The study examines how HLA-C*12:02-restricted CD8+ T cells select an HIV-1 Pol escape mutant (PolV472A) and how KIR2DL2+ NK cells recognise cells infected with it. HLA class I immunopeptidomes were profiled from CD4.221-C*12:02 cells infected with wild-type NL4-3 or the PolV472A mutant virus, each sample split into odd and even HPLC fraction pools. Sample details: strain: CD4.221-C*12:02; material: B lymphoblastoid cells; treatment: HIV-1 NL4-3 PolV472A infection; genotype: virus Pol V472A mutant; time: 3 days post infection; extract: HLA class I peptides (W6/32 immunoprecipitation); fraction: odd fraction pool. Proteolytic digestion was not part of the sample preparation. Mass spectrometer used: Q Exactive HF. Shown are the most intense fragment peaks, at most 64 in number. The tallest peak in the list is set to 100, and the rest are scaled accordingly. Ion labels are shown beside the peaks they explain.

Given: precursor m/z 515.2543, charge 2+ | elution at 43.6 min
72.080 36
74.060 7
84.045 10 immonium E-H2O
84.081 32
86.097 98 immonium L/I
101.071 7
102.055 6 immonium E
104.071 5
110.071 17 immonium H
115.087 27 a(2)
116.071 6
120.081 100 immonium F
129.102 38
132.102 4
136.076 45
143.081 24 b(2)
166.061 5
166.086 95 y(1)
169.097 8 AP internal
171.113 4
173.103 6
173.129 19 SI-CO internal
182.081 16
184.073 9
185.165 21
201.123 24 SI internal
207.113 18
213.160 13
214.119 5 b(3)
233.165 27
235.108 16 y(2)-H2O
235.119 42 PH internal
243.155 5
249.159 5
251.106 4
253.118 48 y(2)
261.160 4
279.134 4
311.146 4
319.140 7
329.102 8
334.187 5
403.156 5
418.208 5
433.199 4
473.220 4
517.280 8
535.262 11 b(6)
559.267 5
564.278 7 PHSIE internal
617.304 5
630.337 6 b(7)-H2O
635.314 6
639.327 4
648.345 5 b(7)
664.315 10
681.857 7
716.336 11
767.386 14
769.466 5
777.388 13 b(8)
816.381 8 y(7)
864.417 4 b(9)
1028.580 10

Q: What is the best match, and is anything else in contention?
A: AAAPHSIESF, probability 99%